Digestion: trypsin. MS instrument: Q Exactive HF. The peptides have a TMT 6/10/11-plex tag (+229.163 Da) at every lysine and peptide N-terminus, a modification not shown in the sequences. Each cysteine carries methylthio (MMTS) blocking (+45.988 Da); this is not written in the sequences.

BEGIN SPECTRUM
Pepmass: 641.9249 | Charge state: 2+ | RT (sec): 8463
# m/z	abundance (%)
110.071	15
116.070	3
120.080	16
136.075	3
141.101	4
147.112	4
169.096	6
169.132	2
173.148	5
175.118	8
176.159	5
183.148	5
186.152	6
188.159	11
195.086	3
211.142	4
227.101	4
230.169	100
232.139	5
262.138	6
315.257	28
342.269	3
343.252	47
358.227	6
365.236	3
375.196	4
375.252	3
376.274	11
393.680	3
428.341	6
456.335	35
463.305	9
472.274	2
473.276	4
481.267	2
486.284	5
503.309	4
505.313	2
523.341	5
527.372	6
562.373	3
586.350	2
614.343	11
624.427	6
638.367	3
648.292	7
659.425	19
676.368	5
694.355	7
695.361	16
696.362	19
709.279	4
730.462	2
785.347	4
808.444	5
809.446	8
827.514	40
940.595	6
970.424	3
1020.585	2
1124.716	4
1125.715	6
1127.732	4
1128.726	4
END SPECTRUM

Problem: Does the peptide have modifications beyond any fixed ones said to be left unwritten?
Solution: Nope.

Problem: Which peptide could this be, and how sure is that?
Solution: LLPAPVSK 99%

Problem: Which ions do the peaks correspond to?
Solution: [(230.169, "tag ion"), (343.252, "b1"), (827.514, "y6"), (456.335, "b2"), (315.257, "a1"), (659.425, "y4"), (376.274, "y1"), (463.305, "y2"), (940.595, "y7"), (428.341, "a2"), (624.427, "b4"), (562.373, "y3"), (730.462, "y5")]

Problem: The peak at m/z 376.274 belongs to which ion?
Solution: For m/z 376.274, the assignment is y1: the last residue (K), charge 1+.